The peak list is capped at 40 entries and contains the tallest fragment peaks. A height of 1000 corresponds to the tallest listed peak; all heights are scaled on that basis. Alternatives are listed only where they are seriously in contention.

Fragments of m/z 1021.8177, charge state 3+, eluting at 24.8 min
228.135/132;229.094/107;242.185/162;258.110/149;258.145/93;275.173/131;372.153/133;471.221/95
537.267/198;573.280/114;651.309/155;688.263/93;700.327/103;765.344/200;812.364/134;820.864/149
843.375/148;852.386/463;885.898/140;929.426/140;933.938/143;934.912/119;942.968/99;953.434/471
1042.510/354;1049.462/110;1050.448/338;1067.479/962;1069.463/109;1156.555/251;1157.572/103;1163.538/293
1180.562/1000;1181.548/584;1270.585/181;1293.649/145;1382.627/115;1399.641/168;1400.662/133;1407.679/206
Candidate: LKSEDQNNINNEQENILNTSNNDFQK, 99%
Formula: C125H199N39O51; Calculated mass: 3062.4177 Da; Precursor mass error: +4.4 ppm; Explained intensity: 81%
Peak annotations:
228.135/132 "int. NI";229.094/107 "int. NN";242.185/162 "b(2)";258.110/149 "int. EQ";258.145/93 "y(2)-NH3";275.173/131 "y(2)";372.153/133 "int. NEQ";471.221/95 "int. INNE"
537.267/198 "y(4)";573.280/114 "b(5)";651.309/155 "y(5)";688.263/93 "none";700.327/103 "b(12) 2+";765.344/200 "y(6)";812.364/134 "none";820.864/149 "none"
843.375/148 "none";852.386/463 "y(7)";885.898/140 "b(15) 2+";929.426/140 "b(8)";933.938/143 "b(16)-NH3 2+";934.912/119 "none";942.968/99 "none";953.434/471 "y(8)"
1042.510/354 "b(9)";1049.462/110 "y(9)-H2O";1050.448/338 "y(9)-NH3";1067.479/962 "y(9)";1069.463/109 "none";1156.555/251 "b(10)";1157.572/103 "none";1163.538/293 "y(10)-NH3"
1180.562/1000 "y(10)";1181.548/584 "none";1270.585/181 "b(11)";1293.649/145 "y(11)";1382.627/115 "b(12)-NH3";1399.641/168 "b(12)";1400.662/133 "none";1407.679/206 "y(12)"

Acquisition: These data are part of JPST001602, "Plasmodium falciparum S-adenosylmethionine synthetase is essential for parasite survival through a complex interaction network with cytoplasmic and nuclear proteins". The sample: organism: Plasmodium falciparum; strain: NF54; extract: streptavidin pull-down of biotinylated proteins; method: nanoLC-MS/MS Orbitrap Exploris 480 DDA positive mode. Peptides were generated by digestion with trypsin. Fragmentation technique: HCD.